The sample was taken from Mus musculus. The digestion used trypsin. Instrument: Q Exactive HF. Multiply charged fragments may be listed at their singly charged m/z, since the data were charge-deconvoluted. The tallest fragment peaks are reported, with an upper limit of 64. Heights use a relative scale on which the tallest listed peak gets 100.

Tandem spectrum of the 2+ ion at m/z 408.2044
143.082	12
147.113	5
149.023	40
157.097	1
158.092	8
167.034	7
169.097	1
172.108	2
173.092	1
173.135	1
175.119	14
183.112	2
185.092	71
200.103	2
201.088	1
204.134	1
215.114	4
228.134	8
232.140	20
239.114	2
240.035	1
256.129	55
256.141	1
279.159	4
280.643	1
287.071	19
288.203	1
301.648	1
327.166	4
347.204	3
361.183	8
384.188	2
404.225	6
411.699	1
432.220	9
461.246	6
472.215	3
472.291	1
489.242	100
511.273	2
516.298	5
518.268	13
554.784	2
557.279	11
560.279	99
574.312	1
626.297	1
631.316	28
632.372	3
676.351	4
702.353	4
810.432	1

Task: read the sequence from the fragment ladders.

The precursor ion at m/z 408.2044 carries charge 2+, so its neutral mass is 814.394 Da.

Stepping through the y ions from the C-terminus, beginning from water plus a proton (19.018):
y1 175.119: +156.101 = R
y2 232.140: +57.021 = G
y3 361.183: +129.043 = E
y4 432.220: +71.037 = A
y5 489.242: +57.022 = G
y6 560.279: +71.037 = A
y7 631.316: +71.037 = A
y8 702.353: +71.037 = A
Taking the last y ion from MH+ leaves 113.05 = A with the terminal +42.01

b series | from N-terminus | start H+ (1.007):
b2 185.092: +184.085 = tentatively P + S, order unknown
b3 256.129: +71.037 = A
b4 327.166: +71.037 = A
b5 384.188: +57.022 = G

matched_peptide = (+42.01)-AAAAGAEGR; calculated_mass = 814.393 Da.

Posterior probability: 99%
Fragment annotation:
y1	175.119
y2	232.140
y3	361.183
y4	432.220
y5	489.242
y6	560.279
y6 2+	280.643
y7	631.316
y8	702.353
b2	185.092
b3	256.129
b4	327.166
b5	384.188
y1-NH3	158.092
y2-NH3	215.114
y5-NH3	472.215
a2	157.097
a3	228.134
AA internal	143.082
AE-CO internal	173.092
AAG internal	200.103
AE internal	201.088